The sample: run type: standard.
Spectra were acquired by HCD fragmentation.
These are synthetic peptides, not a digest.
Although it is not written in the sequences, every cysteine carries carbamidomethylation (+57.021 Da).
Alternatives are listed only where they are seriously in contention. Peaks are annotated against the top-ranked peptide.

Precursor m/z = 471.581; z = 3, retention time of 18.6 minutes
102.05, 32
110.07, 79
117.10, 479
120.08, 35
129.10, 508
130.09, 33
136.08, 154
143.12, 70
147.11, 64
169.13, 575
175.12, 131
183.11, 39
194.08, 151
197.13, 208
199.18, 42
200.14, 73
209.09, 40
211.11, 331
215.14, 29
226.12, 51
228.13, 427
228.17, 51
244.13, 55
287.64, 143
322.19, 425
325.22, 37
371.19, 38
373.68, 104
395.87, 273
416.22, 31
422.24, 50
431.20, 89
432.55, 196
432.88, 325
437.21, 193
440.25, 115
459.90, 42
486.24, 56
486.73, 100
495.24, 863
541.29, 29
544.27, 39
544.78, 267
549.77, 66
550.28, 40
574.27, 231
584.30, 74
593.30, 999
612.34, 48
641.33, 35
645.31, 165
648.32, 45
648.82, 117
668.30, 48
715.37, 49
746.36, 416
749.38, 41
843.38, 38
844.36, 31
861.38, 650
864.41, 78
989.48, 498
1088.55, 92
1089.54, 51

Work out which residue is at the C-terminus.
Arginine (R)

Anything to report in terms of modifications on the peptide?
No, nothing to report.

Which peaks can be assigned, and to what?
- y10^2, 593.30
- y8^2, 495.24
- y7, 861.38
- int PV-CO, 169.13
- y8, 989.48
- b2, 228.13
- y2, 322.19
- y6, 746.36
- b2-NH3, 211.11
- y10^3, 395.87
- y9^2, 544.78
- y4, 574.27
- int PV, 197.13
- y3, 437.21
- y5, 645.31
- y4^2, 287.64
- y1, 175.12
- y11-NH3^2, 648.82
- int PVKD, 440.25
- y6^2, 373.68
- y8-NH3^2, 486.73
- y9, 1088.55
- y7^2, 431.20
- imm(H), 110.07
- y10-H2O^2, 584.30
- a2, 200.14
- y8-H2O^2, 486.24
- int KD, 244.13
- int VK, 228.17
- int QP, 226.12
- int PVKDTA, 612.34
- y11-H2O^2, 648.32
- y7-H2O, 843.38
- int PVK, 325.22
- imm(F), 120.08
- y7-NH3, 844.36
- int KDTA, 416.22
- int PVKDT, 541.29

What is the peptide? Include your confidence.
VQPVKDTAHDFR 99%